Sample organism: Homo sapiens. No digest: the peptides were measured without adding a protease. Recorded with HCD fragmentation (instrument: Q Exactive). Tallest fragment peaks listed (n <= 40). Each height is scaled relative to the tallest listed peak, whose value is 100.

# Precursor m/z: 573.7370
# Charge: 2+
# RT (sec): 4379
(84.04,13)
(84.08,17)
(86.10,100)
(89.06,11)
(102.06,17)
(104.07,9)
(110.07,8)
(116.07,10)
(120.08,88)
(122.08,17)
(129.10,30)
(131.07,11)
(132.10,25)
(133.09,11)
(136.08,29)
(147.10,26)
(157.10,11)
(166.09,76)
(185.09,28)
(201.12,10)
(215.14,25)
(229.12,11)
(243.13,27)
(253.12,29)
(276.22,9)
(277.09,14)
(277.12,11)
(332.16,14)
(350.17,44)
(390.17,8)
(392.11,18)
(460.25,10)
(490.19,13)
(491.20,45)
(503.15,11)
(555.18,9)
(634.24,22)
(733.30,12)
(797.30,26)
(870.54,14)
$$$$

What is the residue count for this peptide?
It has 9 residues.

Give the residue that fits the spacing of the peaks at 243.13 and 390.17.
That is a gap of 147.04, so it matches methionine (M) with oxidation (residue mass 147.04).

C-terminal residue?
Phenylalanine, F.

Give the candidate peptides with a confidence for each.
LEM(ox)EDYPSF (99%)

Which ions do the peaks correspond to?
imm(E-H2O) at 84.04, imm(L/I) at 86.10, imm(E) at 102.06, imm(F) at 120.08, imm(Y) at 136.08, int(PS-CO) at 157.10, y1 at 166.09, int(PS) at 185.09, a2 at 215.14, b2 at 243.13, y2 at 253.12, int(EM(ox)) at 277.09, y3-H2O at 332.16, y3 at 350.17, b3 at 390.17, int(M(ox)ED) at 392.11, int(M(ox)EDY) at 555.18, b5 at 634.24, b6-CH4SO at 733.30, b6 at 797.30

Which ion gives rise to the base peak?
Peak at m/z 86.10, assigned imm(L/I): the immonium ion of leucine or isoleucine.

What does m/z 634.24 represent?
The ion at m/z 634.24 is b5, corresponding to the first 5 residues (LEMED), charge 1+.

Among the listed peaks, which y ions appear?
y1, y2 and y3.